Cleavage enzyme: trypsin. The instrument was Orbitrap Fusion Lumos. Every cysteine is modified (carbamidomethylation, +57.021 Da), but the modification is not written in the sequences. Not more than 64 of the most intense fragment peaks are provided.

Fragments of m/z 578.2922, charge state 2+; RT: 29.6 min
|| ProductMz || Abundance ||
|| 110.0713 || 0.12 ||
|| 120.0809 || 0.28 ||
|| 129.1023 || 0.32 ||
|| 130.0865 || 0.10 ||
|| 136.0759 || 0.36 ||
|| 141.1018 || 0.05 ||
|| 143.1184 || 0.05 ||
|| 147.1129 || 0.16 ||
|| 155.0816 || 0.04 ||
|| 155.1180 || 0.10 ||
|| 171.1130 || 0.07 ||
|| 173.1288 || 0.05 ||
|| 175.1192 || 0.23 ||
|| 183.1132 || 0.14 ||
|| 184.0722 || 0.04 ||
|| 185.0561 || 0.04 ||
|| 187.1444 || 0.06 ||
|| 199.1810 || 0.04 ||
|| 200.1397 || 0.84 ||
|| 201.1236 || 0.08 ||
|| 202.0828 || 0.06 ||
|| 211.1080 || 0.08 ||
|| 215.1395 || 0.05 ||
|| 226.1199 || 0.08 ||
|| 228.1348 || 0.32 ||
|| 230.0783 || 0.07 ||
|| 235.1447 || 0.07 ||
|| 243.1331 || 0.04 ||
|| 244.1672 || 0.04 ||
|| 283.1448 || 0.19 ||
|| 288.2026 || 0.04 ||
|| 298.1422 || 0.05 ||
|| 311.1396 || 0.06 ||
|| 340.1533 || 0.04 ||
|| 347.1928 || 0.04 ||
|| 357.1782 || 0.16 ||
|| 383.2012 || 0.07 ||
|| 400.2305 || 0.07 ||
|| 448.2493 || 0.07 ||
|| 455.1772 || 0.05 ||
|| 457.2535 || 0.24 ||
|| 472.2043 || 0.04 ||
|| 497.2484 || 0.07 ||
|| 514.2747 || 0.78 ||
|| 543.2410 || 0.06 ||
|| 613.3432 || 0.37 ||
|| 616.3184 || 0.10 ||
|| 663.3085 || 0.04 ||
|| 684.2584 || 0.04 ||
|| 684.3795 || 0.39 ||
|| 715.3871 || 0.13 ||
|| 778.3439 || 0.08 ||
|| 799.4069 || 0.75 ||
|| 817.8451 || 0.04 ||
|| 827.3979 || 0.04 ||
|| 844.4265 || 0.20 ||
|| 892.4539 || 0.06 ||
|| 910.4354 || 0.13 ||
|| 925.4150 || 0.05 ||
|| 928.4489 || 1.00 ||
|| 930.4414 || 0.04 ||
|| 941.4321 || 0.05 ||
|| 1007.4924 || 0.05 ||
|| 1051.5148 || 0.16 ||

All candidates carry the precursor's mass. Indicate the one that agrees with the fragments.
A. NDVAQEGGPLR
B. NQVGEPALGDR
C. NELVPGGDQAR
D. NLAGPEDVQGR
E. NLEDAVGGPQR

E fits best.

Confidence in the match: 99%
Ion assignments:
143.1184  int(AV-CO)
155.0816  int(GP)
171.1130  int(AV)
175.1192  y1
200.1397  a2
211.1080  b2-NH3
215.1395  int(LE-CO)
226.1199  int(PQ)
228.1348  b2
243.1331  int(LE)
340.1533  b3-NH3
357.1782  b3
383.2012  y3-NH3
400.2305  y3
455.1772  b4-NH3
457.2535  y4
472.2043  b4
497.2484  y5-NH3
514.2747  y5
543.2410  b5
613.3432  y6
684.3795  y7
799.4069  y8
910.4354  y9-H2O
928.4489  y9